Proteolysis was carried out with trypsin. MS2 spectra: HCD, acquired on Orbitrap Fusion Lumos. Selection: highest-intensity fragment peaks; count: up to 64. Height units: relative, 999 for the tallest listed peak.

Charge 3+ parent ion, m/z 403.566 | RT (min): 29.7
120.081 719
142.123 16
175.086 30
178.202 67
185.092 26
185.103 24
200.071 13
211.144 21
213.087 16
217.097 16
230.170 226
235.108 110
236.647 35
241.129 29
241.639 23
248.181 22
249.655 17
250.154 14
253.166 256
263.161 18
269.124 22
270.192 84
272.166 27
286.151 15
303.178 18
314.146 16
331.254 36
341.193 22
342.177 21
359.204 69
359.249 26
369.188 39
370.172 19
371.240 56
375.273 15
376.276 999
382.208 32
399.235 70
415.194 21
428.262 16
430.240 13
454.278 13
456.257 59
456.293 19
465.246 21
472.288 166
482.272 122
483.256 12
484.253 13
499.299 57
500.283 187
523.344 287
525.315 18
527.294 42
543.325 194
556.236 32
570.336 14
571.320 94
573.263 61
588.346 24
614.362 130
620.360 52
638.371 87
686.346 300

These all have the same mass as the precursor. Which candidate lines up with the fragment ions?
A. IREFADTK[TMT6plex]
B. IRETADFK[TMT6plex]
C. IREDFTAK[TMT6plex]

B
Per candidate, the matched b and y ions number 3 for A, 8 for B and 3 for C.

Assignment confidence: confident, 99%
Peak identities: 120.081: immonium F; 230.170: whole tag; 241.639: b4-H2O^2+; 253.166: b2-NH3; 270.192: b2; 286.151: int RE; 359.249: y1-NH3; 371.240: a3; 376.276: y1; 382.208: b3-NH3; 399.235: b3; 472.288: a4; 482.272: b4-H2O; 483.256: b4-NH3; 500.283: b4; 523.344: y2; 543.325: a5; 571.320: b5; 620.360: y3-H2O; 638.371: y3; 686.346: b6